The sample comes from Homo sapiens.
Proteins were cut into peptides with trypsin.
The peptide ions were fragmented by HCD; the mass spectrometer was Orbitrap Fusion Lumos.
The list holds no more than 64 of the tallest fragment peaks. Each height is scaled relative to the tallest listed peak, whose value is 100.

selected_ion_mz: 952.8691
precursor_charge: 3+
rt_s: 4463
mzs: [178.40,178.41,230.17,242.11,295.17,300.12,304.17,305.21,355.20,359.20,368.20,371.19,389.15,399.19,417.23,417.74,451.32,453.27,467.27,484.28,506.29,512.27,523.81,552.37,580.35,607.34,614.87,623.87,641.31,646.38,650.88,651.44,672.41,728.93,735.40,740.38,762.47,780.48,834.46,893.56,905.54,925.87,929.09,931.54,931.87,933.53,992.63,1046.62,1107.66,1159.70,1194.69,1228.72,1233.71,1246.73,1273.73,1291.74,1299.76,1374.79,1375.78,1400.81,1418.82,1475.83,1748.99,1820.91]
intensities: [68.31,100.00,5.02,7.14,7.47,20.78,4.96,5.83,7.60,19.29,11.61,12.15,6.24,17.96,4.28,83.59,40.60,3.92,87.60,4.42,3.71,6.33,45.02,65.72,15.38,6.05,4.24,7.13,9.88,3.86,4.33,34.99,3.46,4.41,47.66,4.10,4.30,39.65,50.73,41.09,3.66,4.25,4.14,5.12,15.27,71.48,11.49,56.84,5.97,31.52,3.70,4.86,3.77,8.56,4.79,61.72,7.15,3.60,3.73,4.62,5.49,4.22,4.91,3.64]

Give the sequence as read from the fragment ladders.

Precursor neutral mass is 2855.585 Da (m/z 952.8691, charge state 3+).

The y-ion series, read from the C-terminus, with a start of 19.018 (water plus a proton):
y1 451.32: +432.30 = K(+304.21)
y2 552.37: +101.05 = T
y3 651.44: +99.07 = V
y4 780.48: +129.04 = E
y5 893.56: +113.08 = L/I
y6 992.63: +99.07 = V
y7 1107.66: +115.03 = D
y8 1194.69: +87.03 = S
y9 1291.74: +97.05 = P
Mass difference, last y ion to MH+: 1564.85 = residues left unassigned

b ladder from the N-terminus, baseline proton = 1.007:
b2 506.29: +505.28 = a mass that would fit N + S, after taking off the terminal +304.21
b3 607.34: +101.05 = T
b4 735.40: +128.06 = Q
b5 834.46: +99.06 = V
b6 933.53: +99.07 = V
b7 1046.62: +113.09 = L/I
b8 1159.70: +113.08 = L/I
b9 1246.73: +87.03 = S
b11 1418.82: +172.09 = a mass that would fit A + T

The complement of y 1291.74 lies 147.04 from b 1418.82: M(+15.99)

These steps get as far as [gap 505.28]TQVVLLS[gap 172.09]M(ox)PSDVLEVTK(tmtpro), leaving the gaps open. I and L are not distinguished.

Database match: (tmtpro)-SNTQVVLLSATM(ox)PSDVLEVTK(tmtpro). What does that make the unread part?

505.28 Da is (tmtpro)-SN, whose residues add up to 505.282.
172.09 Da is AT, whose residues add up to 172.085.
The peptide's calculated mass is 2855.581 Da.

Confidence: near certain, 99%
What each peak is:
300.12	internal PSD
305.21	cleaved tag
399.19	internal PSDV
451.32	y1
506.29	b2
512.27	internal PSDVL
552.37	y2
607.34	b3
641.31	internal PSDVLE
646.38	y9++
651.44	y3
735.40	b4
762.47	y4-H2O
780.48	y4
834.46	b5
893.56	y5
905.54	a6
931.54	precursor-CH4SO+++
931.87	precursor-CH4SO+++ iso1
933.53	b6
992.63	y6
1046.62	b7
1107.66	y7
1159.70	b8
1194.69	y8
1228.72	b9-H2O
1246.73	b9
1273.73	y9-H2O
1291.74	y9
1299.76	b10-H2O
1374.79	y10-CH4SO
1375.78	y10-CH4SO iso1
1400.81	b11-H2O
1418.82	b11
1475.83	y11-CH4SO